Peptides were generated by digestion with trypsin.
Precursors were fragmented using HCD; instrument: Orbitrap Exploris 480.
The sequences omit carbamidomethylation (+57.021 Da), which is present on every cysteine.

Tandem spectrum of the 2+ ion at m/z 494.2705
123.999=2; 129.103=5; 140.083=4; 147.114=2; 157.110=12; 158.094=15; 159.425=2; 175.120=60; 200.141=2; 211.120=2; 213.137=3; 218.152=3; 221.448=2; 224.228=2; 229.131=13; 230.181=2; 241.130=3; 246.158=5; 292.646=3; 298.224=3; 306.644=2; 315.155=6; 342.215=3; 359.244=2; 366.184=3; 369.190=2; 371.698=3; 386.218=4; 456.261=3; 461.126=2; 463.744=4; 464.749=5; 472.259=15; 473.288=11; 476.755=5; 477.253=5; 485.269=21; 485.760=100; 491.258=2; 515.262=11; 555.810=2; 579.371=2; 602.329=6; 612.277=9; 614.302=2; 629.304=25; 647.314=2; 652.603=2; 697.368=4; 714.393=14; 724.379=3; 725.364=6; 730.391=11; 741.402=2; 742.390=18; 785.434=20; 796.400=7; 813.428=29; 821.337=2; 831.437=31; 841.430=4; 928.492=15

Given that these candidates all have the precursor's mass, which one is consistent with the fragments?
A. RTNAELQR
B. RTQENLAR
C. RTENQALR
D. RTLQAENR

RTQENLAR (B). Tally of matched b and y ions: 4 for A, 14 for B, 7 for C and 4 for D.

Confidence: 99%
Fragment matches: 485.760 = parent-NH3 2+, 175.120 = y1, 831.437 = y7, 813.428 = b7, 629.304 = b5, 485.269 = parent-H2O 2+, 785.434 = a7, 742.390 = b6, 158.094 = y1-NH3, 714.393 = a6, 229.131 = y2-NH3, 157.110 = y1-H2O, 473.288 = y4, 730.391 = y6, 515.262 = b4, 612.277 = b5-NH3, 796.400 = b7-NH3, 725.364 = b6-NH3, 315.155 = b5 2+, 602.329 = y5, 246.158 = y2, 386.218 = b3, 241.130 = b2-NH3, 456.261 = y4-NH3, 342.215 = y3-NH3, 724.379 = b6-H2O, 371.698 = b6 2+, 369.190 = b3-NH3, 359.244 = y3, 306.644 = b5-NH3 2+